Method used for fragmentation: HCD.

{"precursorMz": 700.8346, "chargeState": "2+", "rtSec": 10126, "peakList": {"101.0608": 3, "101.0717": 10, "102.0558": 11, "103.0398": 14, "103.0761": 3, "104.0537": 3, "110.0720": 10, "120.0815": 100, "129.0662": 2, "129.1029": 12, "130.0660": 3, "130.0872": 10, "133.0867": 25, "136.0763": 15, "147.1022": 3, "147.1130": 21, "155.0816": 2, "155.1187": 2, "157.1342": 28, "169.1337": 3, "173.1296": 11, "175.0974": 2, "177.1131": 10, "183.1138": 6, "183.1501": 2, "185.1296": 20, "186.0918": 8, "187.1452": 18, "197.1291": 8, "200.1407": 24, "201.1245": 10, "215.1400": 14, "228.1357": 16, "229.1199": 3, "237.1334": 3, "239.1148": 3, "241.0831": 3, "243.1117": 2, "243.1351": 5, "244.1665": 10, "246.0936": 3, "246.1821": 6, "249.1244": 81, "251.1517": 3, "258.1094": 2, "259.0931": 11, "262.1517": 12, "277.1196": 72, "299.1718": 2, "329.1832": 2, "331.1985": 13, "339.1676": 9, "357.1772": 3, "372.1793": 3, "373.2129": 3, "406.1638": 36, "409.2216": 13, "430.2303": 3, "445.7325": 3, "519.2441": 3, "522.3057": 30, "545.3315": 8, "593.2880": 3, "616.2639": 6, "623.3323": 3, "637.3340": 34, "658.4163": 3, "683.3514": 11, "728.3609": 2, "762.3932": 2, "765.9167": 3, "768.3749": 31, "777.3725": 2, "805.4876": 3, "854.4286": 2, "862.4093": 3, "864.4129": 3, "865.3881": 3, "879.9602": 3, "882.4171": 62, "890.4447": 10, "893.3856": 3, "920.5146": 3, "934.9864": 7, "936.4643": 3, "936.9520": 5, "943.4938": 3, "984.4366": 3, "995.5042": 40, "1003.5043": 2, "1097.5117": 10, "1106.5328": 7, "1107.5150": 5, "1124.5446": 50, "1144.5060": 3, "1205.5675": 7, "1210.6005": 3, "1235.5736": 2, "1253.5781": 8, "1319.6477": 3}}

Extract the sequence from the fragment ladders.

Precursor m/z = 700.8346, charge = 2+, neutral mass = 1399.655 Da.

Starting from water plus a proton (19.018), the y series reads from the C-terminus:
y2 262.1517: +243.1339 = a gap that could be D + K, or R + S
y3 409.2216: +147.0699 = F
y4 522.3057: +113.0841 = L/I
y5 637.3340: +115.0283 = D
y6 768.3749: +131.0409 = M
y7 882.4171: +114.0422 = N
y8 995.5042: +113.0871 = L/I
y9 1124.5446: +129.0404 = E
y10 1253.5781: +129.0335 = E
Spacing between the final y ion and MH+: 147.08 = F

With a proton (1.007) as the starting point, the b ladder from the N-terminus reads:
b2 277.1196: +276.1123 = a gap that could be E + F
b3 406.1638: +129.0442 = E
b4 519.2441: +113.0803 = L/I

These steps get as far as FEELNMDLF[gap 243.1339], leaving the gaps open. Leu and Ile weigh the same, so both are written L.

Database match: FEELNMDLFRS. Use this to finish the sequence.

RS weighs 243.133, for the gap of 243.1339.
Whole peptide: calculated 1399.644 Da, measured 1399.655.

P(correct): 99%
Assignments:
102.0558: immonium E
104.0537: immonium M
120.0815: immonium F
200.1407: internal LN-28
201.1245: internal DL-28
215.1400: internal EL-28
228.1357: internal LN
229.1199: internal DL
241.0831: internal EE-18
243.1351: internal EL
246.0936: internal NM
249.1244: a2
259.0931: internal EE
262.1517: y2
277.1196: b2
339.1676: internal ELN-18
357.1772: internal ELN
372.1793: internal EEL
406.1638: b3
409.2216: y3
519.2441: b4
522.3057: y4
616.2639: b5-17
637.3340: y5
768.3749: y6
864.4129: y7-18
865.3881: y7-17
882.4171: y7
995.5042: y8
1106.5328: y9-18
1107.5150: y9-17
1124.5446: y9
1235.5736: y10-18
1253.5781: y10